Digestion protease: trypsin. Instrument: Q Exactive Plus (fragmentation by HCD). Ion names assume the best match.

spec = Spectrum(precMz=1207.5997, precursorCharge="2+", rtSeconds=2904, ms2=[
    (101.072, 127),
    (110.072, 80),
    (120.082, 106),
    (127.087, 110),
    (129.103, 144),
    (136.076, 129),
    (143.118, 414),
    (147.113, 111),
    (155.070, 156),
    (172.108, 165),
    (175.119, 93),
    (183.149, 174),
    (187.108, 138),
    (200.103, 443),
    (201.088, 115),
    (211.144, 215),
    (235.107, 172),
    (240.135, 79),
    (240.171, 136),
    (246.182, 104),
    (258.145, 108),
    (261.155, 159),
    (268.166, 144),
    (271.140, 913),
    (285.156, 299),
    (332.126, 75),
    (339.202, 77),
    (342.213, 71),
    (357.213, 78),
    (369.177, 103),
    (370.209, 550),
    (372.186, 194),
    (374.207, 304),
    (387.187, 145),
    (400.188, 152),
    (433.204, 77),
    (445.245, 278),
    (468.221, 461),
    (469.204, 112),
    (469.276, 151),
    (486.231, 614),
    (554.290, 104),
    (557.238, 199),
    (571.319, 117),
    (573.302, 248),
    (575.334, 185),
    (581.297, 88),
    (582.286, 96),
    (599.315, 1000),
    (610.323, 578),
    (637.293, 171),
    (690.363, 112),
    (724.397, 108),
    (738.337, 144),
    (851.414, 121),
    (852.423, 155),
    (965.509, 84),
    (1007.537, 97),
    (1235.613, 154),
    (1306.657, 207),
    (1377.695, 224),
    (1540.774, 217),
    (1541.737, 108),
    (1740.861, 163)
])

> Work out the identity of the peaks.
[(147.113, "y_1"), (246.182, "y_2"), (575.334, "y_5"), (690.363, "y_6"), (1007.537, "y_9"), (1235.613, "y_11"), (1306.657, "y_12"), (1377.695, "y_13"), (1540.774, "y_14"), (1740.861, "y_16"), (187.108, "b_2"), (258.145, "b_3"), (387.187, "b_4"), (129.103, "y_1-H2O"), (357.213, "y_3-H2O"), (240.135, "b_3-H2O"), (369.177, "b_4-H2O"), (557.238, "b_6-H2O"), (332.126, "internal-AEM"), (433.204, "internal-GFLD"), (120.082, "imm F"), (136.076, "imm Y")]

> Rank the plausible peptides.
SVAEMGVSLYAANNGFLDSLEVK [confident, 99%]

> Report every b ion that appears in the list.
b2, b3 and b4.

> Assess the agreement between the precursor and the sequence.
Against the calculated m/z of 1207.5990, the error is +0.5 ppm.